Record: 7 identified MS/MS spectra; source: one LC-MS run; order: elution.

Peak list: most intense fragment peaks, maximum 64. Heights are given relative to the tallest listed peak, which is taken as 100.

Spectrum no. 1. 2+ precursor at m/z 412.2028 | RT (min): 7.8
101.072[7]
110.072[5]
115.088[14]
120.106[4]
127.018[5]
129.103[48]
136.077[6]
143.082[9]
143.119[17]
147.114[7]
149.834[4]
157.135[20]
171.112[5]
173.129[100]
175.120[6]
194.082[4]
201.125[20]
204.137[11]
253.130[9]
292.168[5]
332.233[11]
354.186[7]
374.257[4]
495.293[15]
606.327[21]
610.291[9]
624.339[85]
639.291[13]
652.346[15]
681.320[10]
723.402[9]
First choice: AAAQDYGK [0.90]
Chemical formula: C35H54N10O13
Mass error: +4.7 ppm
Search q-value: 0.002
Precursor neutral mass: 822.391 Da
Order not fixed by the main ion series: Q4-Y6
What each peak is:
101.072[7] = imm. Q
110.072[5] = ?
115.088[14] = a2+
120.106[4] = ?
127.018[5] = ?
129.103[48] = y1-H2O+
136.077[6] = imm. Y
143.082[9] = b2+
143.119[17] = ?
147.114[7] = y1+
149.834[4] = ?
157.135[20] = ?
171.112[5] = ?
173.129[100] = ?
175.120[6] = ?
194.082[4] = ?
201.125[20] = ?
204.137[11] = y2+
253.130[9] = ?
292.168[5] = ?
332.233[11] = ?
354.186[7] = ?
374.257[4] = ?
495.293[15] = ?
606.327[21] = ?
610.291[9] = y5+
624.339[85] = ?
639.291[13] = ?
652.346[15] = ?
681.320[10] = y6+
723.402[9] = ?

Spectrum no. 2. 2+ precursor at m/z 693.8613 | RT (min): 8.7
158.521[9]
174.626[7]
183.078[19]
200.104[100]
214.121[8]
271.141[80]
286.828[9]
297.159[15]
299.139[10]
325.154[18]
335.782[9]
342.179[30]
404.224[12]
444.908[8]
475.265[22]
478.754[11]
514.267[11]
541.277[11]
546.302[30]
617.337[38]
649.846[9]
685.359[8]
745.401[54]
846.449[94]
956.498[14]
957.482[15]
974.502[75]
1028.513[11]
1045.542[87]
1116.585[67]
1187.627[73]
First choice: AQAAAQTQAAAQTR [0.99]
Chemical formula: C55H95N21O21
Mass error: +5.0 ppm
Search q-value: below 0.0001
Precursor neutral mass: 1385.708 Da
Order not fixed by the main ion series: A1-Q2, Q12-R14
What each peak is:
158.521[9] = ?
174.626[7] = ?
183.078[19] = b2-NH3+
200.104[100] = b2+
214.121[8] = int(AAA)
271.141[80] = b3+
286.828[9] = ?
297.159[15] = ?
299.139[10] = ?
325.154[18] = b4-NH3+
335.782[9] = ?
342.179[30] = b4+
404.224[12] = y3+
444.908[8] = ?
475.265[22] = y4+
478.754[11] = y9-H2O++
514.267[11] = y10-H2O++
541.277[11] = b6+
546.302[30] = y5+
617.337[38] = y6+
649.846[9] = ?
685.359[8] = ?
745.401[54] = y7+
846.449[94] = y8+
956.498[14] = y9-H2O+
957.482[15] = y9-NH3+
974.502[75] = y9+
1028.513[11] = y10-NH3+
1045.542[87] = y10+
1116.585[67] = y11+
1187.627[73] = y12+

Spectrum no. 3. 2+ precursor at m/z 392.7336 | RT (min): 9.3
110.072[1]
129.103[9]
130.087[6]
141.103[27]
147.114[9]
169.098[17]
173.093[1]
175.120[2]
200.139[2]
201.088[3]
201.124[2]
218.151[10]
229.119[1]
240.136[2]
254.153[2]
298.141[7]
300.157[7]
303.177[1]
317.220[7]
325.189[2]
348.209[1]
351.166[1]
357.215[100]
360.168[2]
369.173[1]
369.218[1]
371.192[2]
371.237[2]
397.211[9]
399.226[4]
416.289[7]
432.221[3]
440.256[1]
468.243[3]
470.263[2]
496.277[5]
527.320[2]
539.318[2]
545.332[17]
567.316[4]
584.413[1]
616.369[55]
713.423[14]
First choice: APAEVVAK [0.99]
Chemical formula: C35H61N9O11
Mass error: +4.6 ppm
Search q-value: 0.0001
Precursor neutral mass: 783.453 Da
Order not fixed by the main ion series: none
What each peak is:
110.072[1] = ?
129.103[9] = y1-H2O+
130.087[6] = y1-NH3+
141.103[27] = a2+
147.114[9] = y1+
169.098[17] = b2+
173.093[1] = int(AE-CO)
175.120[2] = ?
200.139[2] = y2-H2O+
201.088[3] = int(AE)
201.124[2] = y2-NH3+
218.151[10] = y2+
229.119[1] = int(EV)
240.136[2] = b3+
254.153[2] = ?
298.141[7] = int(PAE)
300.157[7] = int(AEV)
303.177[1] = ?
317.220[7] = y3+
325.189[2] = ?
348.209[1] = y7-H2O++
351.166[1] = b4-H2O+
357.215[100] = y7++
360.168[2] = ?
369.173[1] = ?
369.218[1] = ?
371.192[2] = ?
371.237[2] = ?
397.211[9] = int(PAEV)
399.226[4] = int(AEVV)
416.289[7] = y4+
432.221[3] = ?
440.256[1] = a5+
468.243[3] = b5+
470.263[2] = ?
496.277[5] = int(PAEVV)
527.320[2] = y5-H2O+
539.318[2] = a6+
545.332[17] = y5+
567.316[4] = b6+
584.413[1] = ?
616.369[55] = y6+
713.423[14] = y7+

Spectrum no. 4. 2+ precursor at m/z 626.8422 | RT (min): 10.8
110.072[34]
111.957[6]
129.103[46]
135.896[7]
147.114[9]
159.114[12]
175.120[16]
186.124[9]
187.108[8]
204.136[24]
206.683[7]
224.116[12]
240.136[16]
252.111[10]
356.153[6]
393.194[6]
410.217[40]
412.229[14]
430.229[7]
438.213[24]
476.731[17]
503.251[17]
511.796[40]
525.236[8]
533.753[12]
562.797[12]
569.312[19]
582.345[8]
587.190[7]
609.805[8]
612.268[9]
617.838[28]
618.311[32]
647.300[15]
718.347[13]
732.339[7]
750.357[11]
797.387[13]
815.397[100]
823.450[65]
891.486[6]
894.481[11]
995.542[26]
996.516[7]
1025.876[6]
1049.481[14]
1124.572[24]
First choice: KETAPYKYPR [0.99]
Chemical formula: C58H89N15O16
Mass error: +6.9 ppm
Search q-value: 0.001
Precursor neutral mass: 1251.670 Da
Order not fixed by the main ion series: P5-P9
What each peak is:
110.072[34] = ?
111.957[6] = ?
129.103[46] = ?
135.896[7] = ?
147.114[9] = ?
159.114[12] = ?
175.120[16] = y1+
186.124[9] = ?
187.108[8] = ?
204.136[24] = ?
206.683[7] = ?
224.116[12] = ?
240.136[16] = b2-H2O+
252.111[10] = ?
356.153[6] = ?
393.194[6] = ?
410.217[40] = ?
412.229[14] = y6++
430.229[7] = b4+
438.213[24] = ?
476.731[17] = ?
503.251[17] = ?
511.796[40] = ?
525.236[8] = ?
533.753[12] = ?
562.797[12] = y9++
569.312[19] = ?
582.345[8] = ?
587.190[7] = ?
609.805[8] = ?
612.268[9] = ?
617.838[28] = p-H2O++
618.311[32] = ?
647.300[15] = ?
718.347[13] = ?
732.339[7] = ?
750.357[11] = ?
797.387[13] = ?
815.397[100] = ?
823.450[65] = y6+
891.486[6] = ?
894.481[11] = y7+
995.542[26] = y8+
996.516[7] = ?
1025.876[6] = ?
1049.481[14] = ?
1124.572[24] = y9+

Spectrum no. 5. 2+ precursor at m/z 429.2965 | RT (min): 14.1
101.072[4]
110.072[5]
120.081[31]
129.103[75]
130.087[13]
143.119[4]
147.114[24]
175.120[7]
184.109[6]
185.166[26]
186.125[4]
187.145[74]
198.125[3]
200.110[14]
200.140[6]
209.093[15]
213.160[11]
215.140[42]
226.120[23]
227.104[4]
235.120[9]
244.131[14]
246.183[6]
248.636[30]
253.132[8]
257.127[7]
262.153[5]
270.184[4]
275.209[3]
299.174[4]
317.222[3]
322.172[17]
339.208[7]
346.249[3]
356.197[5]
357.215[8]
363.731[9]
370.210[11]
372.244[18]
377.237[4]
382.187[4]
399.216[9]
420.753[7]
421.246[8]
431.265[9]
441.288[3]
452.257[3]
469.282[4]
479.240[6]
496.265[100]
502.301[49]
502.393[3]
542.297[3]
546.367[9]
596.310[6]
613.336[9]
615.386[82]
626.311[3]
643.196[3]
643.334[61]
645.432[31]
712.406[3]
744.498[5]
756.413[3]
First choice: LVVSIAKK [0.90]
Chemical formula: C40H76N10O10
Mass error: +4.5 ppm
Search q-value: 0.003
Precursor neutral mass: 856.578 Da
Order not fixed by the main ion series: S4-I5
What each peak is:
101.072[4] = ?
110.072[5] = ?
120.081[31] = ?
129.103[75] = y1-H2O+
130.087[13] = y1-NH3+
143.119[4] = ?
147.114[24] = y1+
175.120[7] = ?
184.109[6] = ?
185.166[26] = a2+
186.125[4] = ?
187.145[74] = ?
198.125[3] = ?
200.110[14] = ?
200.140[6] = ?
209.093[15] = ?
213.160[11] = b2+
215.140[42] = ?
226.120[23] = ?
227.104[4] = ?
235.120[9] = ?
244.131[14] = ?
246.183[6] = ?
248.636[30] = ?
253.132[8] = ?
257.127[7] = ?
262.153[5] = ?
270.184[4] = ?
275.209[3] = y2+
299.174[4] = ?
317.222[3] = ?
322.172[17] = ?
339.208[7] = ?
346.249[3] = y3+
356.197[5] = ?
357.215[8] = ?
363.731[9] = ?
370.210[11] = ?
372.244[18] = ?
377.237[4] = ?
382.187[4] = ?
399.216[9] = ?
420.753[7] = ?
421.246[8] = ?
431.265[9] = ?
441.288[3] = ?
452.257[3] = ?
469.282[4] = ?
479.240[6] = ?
496.265[100] = ?
502.301[49] = ?
502.393[3] = ?
542.297[3] = ?
546.367[9] = y5+
596.310[6] = ?
613.336[9] = ?
615.386[82] = ?
626.311[3] = ?
643.196[3] = ?
643.334[61] = ?
645.432[31] = y6+
712.406[3] = ?
744.498[5] = y7+
756.413[3] = ?

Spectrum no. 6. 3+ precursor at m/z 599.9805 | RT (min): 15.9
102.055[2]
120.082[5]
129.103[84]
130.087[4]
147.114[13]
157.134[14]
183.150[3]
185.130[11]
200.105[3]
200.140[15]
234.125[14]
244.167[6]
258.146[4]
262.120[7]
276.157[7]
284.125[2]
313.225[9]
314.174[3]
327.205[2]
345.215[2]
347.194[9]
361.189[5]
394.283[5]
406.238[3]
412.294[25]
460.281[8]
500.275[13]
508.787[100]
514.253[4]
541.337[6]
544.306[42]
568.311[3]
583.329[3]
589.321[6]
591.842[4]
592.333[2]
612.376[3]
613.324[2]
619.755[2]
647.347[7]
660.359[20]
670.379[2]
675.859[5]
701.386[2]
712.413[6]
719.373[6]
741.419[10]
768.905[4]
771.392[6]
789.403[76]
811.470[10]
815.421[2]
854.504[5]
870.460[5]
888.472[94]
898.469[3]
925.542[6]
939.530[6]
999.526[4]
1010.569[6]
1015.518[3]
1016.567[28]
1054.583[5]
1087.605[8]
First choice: NFVSGPGEAGAPAAKAEPK [0.90]
Chemical formula: C79H124N22O26
Mass error: +7.8 ppm
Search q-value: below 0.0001
Precursor neutral mass: 1796.920 Da
Order not fixed by the main ion series: N1-F2, P6-E8, G10-A11, P12-E17
What each peak is:
102.055[2] = imm. E
120.082[5] = imm. F
129.103[84] = y1-H2O+
130.087[4] = y1-NH3+
147.114[13] = y1+
157.134[14] = ?
183.150[3] = ?
185.130[11] = ?
200.105[3] = ?
200.140[15] = ?
234.125[14] = a2+
244.167[6] = y2+
258.146[4] = ?
262.120[7] = b2+
276.157[7] = ?
284.125[2] = ?
313.225[9] = ?
314.174[3] = ?
327.205[2] = ?
345.215[2] = ?
347.194[9] = ?
361.189[5] = b3+
394.283[5] = ?
406.238[3] = y8++
412.294[25] = ?
460.281[8] = ?
500.275[13] = ?
508.787[100] = ?
514.253[4] = ?
541.337[6] = ?
544.306[42] = ?
568.311[3] = ?
583.329[3] = ?
589.321[6] = ?
591.842[4] = ?
592.333[2] = ?
612.376[3] = ?
613.324[2] = ?
619.755[2] = ?
647.347[7] = y14++
660.359[20] = ?
670.379[2] = ?
675.859[5] = y15++
701.386[2] = ?
712.413[6] = ?
719.373[6] = y16++
741.419[10] = ?
768.905[4] = y17++
771.392[6] = ?
789.403[76] = ?
811.470[10] = y8+
815.421[2] = ?
854.504[5] = ?
870.460[5] = ?
888.472[94] = ?
898.469[3] = ?
925.542[6] = ?
939.530[6] = y10+
999.526[4] = ?
1010.569[6] = y11+
1015.518[3] = ?
1016.567[28] = ?
1054.583[5] = ?
1087.605[8] = ?
Likely also present: LAKVEAELAEK (2+), giving 185.13 (b2+); 276.16 (y2+); 313.23 (b3+); 347.19 (y3+); 412.29 (b4+); 460.28 (y4+); 541.34 (b5+); 589.32 (y5+); 612.38 (b6+); 660.36 (y6+); 741.42 (b7+); 789.40 (y7+); 854.50 (b8+); 888.47 (y8+); 925.54 (b9+); 1016.57 (y9+); 1054.58 (b10+); 1087.61 (y10+)

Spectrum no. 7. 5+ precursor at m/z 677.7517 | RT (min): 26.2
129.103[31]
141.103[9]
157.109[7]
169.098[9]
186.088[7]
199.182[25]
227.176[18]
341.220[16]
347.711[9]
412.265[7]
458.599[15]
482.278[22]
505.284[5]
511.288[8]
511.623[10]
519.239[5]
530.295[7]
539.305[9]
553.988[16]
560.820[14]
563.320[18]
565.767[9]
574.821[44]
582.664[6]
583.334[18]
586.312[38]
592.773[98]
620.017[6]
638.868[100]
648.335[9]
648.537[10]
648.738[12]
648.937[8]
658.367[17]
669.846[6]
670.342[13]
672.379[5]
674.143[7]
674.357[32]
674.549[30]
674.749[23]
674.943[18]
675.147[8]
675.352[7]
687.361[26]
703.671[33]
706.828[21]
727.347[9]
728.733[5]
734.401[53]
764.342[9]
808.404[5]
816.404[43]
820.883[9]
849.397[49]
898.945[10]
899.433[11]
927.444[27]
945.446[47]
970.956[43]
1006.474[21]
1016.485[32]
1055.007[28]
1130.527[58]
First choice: RPAAAARPSGAAAKPASGVGIDLDARDDEFERF [0.90]
Chemical formula: C145H230N46O48
Mass error: +7.4 ppm
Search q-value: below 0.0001
Precursor neutral mass: 3383.722 Da
Order not fixed by the main ion series: R1-R7, P8-A12, L23-D24, A25-D28, E29-F33
What each peak is:
129.103[31] = ?
141.103[9] = int(PA-CO)
157.109[7] = ?
169.098[9] = int(PA)
186.088[7] = ?
199.182[25] = ?
227.176[18] = ?
341.220[16] = ?
347.711[9] = b7++
412.265[7] = ?
458.599[15] = b15+++
482.278[22] = b16+++
505.284[5] = ?
511.288[8] = b17+++
511.623[10] = b17+++ M+1
519.239[5] = ?
530.295[7] = b18+++
539.305[9] = b12++
553.988[16] = ?
560.820[14] = ?
563.320[18] = b19+++
565.767[9] = ?
574.821[44] = b13++
582.664[6] = ?
583.334[18] = ?
586.312[38] = ?
592.773[98] = y9++
620.017[6] = b21+++
638.868[100] = b14++
648.335[9] = ?
648.537[10] = ?
648.738[12] = ?
648.937[8] = ?
658.367[17] = b22+++
669.846[6] = ?
670.342[13] = ?
672.379[5] = ?
674.143[7] = p-H2O^5
674.357[32] = ?
674.549[30] = ?
674.749[23] = ?
674.943[18] = ?
675.147[8] = ?
675.352[7] = ?
687.361[26] = ?
703.671[33] = y19+++
706.828[21] = y11++
727.347[9] = y5+
728.733[5] = ?
734.401[53] = b24+++
764.342[9] = y12++
808.404[5] = ?
816.404[43] = ?
820.883[9] = y13++
849.397[49] = y14++
898.945[10] = ?
899.433[11] = ?
927.444[27] = y16++
945.446[47] = ?
970.956[43] = y17++
1006.474[21] = y18++
1016.485[32] = ?
1055.007[28] = y19++
1130.527[58] = ?

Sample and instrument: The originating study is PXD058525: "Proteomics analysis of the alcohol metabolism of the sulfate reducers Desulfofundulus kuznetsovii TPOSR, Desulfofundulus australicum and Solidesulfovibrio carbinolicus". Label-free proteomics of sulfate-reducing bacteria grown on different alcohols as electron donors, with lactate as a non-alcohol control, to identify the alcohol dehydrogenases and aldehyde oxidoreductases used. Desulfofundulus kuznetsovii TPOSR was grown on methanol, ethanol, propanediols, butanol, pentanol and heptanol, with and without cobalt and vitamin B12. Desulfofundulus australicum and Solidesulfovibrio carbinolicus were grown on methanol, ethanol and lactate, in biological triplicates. Conditions of this sample: material: cells; genotype: wild type; treatment: electron donor: methanol; dose: 20 mM; medium: sulfate basal medium with cobalt and vitamin B12; time: mid-exponential phase. Proteins were proteolysed with trypsin. Acquisition: HCD on Orbitrap Exploris 480.